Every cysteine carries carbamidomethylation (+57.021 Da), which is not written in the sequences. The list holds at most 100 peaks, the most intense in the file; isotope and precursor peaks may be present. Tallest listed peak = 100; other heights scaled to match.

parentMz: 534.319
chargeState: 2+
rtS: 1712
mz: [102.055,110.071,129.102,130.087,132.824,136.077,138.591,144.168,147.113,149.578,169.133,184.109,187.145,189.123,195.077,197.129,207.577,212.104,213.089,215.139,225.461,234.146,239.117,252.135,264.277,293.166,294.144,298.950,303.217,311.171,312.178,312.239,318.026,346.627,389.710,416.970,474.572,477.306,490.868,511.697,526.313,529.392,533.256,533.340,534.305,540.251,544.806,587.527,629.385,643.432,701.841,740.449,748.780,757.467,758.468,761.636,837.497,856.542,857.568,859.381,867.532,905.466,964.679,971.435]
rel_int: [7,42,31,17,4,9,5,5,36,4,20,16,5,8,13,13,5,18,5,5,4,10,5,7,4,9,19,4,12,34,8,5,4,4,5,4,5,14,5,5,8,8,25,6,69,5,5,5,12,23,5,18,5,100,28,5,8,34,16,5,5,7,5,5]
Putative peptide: NPVNNLIRK
Confidence: confident
Modified residues: none
Explained intensity: 56%
Bonds covered: 7 of 8
From protein: Nectin-3 (NECTIN3, Q9NQS3)
Position in protein: 476-484
Organism: Homo sapiens
Observed mass: 1066.623 Da
Peak identities:
- 757.467: y6
- 147.113: y1
- 311.171: b3
- 856.542: y7
- 129.102: y1-H2O
- 758.468: y6 isotope
- 643.432: y5
- 169.133: internal-PV-CO
- 294.144: b3-NH3
- 740.449: y6-NH3
- 212.104: b2
- 130.087: y1-NH3
- 184.109: a2
- 477.306: y8 2+
- 197.129: internal-PV
- 195.077: b2-NH3
- 303.217: y2
- 293.166: b3-H2O
- 312.178: b3 isotope
- 529.392: y4

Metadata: Species: Homo sapiens. Peptides were generated by digestion with trypsin. Tandem mass spectra were obtained by HCD.